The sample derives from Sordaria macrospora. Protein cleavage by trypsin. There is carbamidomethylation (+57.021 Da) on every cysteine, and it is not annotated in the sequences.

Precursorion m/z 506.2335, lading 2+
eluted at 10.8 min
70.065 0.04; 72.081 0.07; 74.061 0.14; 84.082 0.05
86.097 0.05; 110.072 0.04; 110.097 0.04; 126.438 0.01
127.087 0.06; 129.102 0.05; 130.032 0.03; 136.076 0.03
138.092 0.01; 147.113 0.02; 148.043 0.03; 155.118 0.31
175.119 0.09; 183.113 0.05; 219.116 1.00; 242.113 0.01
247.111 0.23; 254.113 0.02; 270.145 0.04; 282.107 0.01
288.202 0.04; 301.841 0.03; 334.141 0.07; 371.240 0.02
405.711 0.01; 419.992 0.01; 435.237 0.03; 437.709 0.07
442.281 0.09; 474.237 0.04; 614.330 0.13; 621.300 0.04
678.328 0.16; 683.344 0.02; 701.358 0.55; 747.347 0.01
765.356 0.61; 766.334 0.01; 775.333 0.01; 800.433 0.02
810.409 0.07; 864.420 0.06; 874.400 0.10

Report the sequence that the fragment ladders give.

In neutral form, the 2+ precursor at m/z 506.2335 has a mass of 1010.452 Da.

Stepping through the y ions from the C-terminus, beginning from water plus a proton (19.018):
y1 175.119: +156.101 = R
y2 288.202: +113.083 = L/I
y3 435.237: +147.035 = M(+15.99)
y(n) 621.300: +186.063 = a mass that would fit W, or A + D, or E + G
y(n) 678.328: +57.028 = G
y(n) 765.356: +87.028 = S
y(n) 864.420: +99.064 = V
Last y ion to whole peptide (MH+): 147.04 = M(+15.99)

b ions, from the N-terminus, starting at a proton (1.007):
b2 247.111: +246.104 = a mass that would fit M(+15.99) + V
b3 334.141: +87.030 = S

Partial sequence: M(+15.99)VSG[gap 186.063]M(+15.99)LR. L = Leu or Ile.

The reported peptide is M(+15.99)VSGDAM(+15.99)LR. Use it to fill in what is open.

Gap 186.063 -> DA (186.064)
Whole peptide: calculated 1010.453 Da, measured 1010.452.

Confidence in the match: 99%
Annotation:
mz,ion
72.081,Imm-V
86.097,Imm-L/I
175.119,y1
183.113,b2-CH4SO
219.116,a2
247.111,b2
270.145,b3-CH4SO
288.202,y2
334.141,b3
371.240,y3-CH4SO
435.237,y3
474.237,prec-CH4SO++
621.300,y5
678.328,y6
701.358,y7-CH4SO
747.347,y7-H2O
765.356,y7
864.420,y8